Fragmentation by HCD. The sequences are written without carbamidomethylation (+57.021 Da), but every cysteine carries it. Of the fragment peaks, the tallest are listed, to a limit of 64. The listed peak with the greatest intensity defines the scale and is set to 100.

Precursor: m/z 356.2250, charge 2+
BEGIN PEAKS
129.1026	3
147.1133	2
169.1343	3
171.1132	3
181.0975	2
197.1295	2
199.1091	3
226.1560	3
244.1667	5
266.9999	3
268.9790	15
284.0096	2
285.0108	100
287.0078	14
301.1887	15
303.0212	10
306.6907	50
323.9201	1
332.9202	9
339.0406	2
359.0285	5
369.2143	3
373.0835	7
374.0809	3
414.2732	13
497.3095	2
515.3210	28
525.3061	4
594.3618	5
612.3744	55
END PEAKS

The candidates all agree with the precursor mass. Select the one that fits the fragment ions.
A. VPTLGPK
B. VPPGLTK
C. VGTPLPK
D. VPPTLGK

Option A: VPTLGPK. b and y ions with a match: 8 for A, 5 for B, 4 for C and 5 for D.

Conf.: confident, 99%
Peak annotations: 129.1026 [y1-H2O] | 147.1133 [y1] | 169.1343 [a2] | 171.1132 [internal-LG] | 181.0975 [internal-PT-H2O] | 197.1295 [b2] | 199.1091 [internal-PT] | 226.1560 [y2-H2O] | 244.1667 [y2] | 301.1887 [y3] | 306.6907 [y6++] | 369.2143 [internal-PTLG] | 414.2732 [y4] | 497.3095 [y5-H2O] | 515.3210 [y5] | 594.3618 [y6-H2O] | 612.3744 [y6]